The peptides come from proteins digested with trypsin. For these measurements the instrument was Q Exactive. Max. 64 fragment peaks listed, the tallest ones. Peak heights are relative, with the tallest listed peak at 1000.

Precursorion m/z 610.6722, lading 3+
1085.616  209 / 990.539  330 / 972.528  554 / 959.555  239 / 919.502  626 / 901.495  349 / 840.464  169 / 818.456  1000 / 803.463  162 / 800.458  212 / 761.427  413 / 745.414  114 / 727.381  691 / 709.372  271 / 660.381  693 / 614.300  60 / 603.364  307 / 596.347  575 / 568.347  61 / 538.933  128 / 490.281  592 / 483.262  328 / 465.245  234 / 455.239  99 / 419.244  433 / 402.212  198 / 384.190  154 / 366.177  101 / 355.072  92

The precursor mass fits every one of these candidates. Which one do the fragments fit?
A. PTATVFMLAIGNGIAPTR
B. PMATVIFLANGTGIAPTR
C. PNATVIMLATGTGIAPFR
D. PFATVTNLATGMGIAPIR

PNATVIMLATGTGIAPFR, choice C. Matched b and y ions per candidate: 0 for A, 0 for B, 13 for C and 0 for D.

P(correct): 0.99
Annotation:
| m/z | ion |
|---|---|
| 419.244 | y3+ |
| 490.281 | y4+ |
| 603.364 | y5+ |
| 660.381 | y6+ |
| 761.427 | y7+ |
| 818.456 | y8+ |
| 919.502 | y9+ |
| 990.539 | y10+ |
| 384.190 | b4+ |
| 483.262 | b5+ |
| 596.347 | b6+ |
| 727.381 | b7+ |
| 840.464 | b8+ |
| 402.212 | y3-NH3+ |
| 901.495 | y9-H2O+ |
| 972.528 | y10-H2O+ |
| 1085.616 | y11-H2O+ |
| 366.177 | b4-H2O+ |
| 465.245 | b5-H2O+ |
| 709.372 | b7-H2O+ |
| 568.347 | a6+ |